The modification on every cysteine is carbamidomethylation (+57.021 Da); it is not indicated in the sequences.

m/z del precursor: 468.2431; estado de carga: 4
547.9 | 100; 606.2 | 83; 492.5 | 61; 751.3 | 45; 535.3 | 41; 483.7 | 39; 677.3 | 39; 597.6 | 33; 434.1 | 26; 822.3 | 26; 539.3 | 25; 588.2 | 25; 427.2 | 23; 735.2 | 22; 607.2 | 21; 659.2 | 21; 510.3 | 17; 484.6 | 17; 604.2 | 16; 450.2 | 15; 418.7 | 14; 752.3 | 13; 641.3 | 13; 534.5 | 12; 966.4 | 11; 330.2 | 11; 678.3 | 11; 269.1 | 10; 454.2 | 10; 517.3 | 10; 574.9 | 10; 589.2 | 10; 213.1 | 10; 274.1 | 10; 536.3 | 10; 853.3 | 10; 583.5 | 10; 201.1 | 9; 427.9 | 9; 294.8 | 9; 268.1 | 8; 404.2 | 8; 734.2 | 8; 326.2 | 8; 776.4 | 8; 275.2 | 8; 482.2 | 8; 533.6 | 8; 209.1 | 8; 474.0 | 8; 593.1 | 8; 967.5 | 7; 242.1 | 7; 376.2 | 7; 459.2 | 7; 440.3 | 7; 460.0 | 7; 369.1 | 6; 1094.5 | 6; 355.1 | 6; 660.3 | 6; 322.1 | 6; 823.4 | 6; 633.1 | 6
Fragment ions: y2 (274.1), y3 (434.1), y4 (535.3), y4^2 (268.1), y5 (606.2), y6 (677.3), y7 (776.4), b2 (242.1), b4 (510.3), b5 (641.3), b7 (853.3), b7^2 (427.2), b8 (966.4), b8^2 (483.7), b9 (1094.5), b9^2 (547.9), b10^2 (597.6), y4-18 (517.3), b3-18 (355.1), y5-18 or b10-18^2 (588.2), y6-18 or b12-18^2 (659.2), y4 isotope (536.3), y5 isotope (607.2), y6 isotope (678.3), b8 isotope (967.5)
Peptide candidates: {"KIMHMPDLQVAATCVR": "confident"}
Theoretical neutral mass: 1868.9423 Da; Error: +0.5 ppm; Matched intensity: 54%; Cleavages seen: 11 of 15; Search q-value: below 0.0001; Protein match: Aspartate-semialdehyde dehydrogenase (asd, Q04797); Species: Bacillus subtilis; Measured neutral mass: 1868.943 Da

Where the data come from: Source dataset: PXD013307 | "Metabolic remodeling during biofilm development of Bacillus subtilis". Origin (species): Bacillus subtilis subsp. subtilis NCIB 3610 = ATCC 6051 = DSM 10. Recorded for this sample: strain: NCIB 3610; material: pellicle biofilm cells; time: 28 h. Proteolysis: trypsin. The technique used to fragment the peptides was HCD. Fragment masses are of low resolution, good to about 0.5 m/z.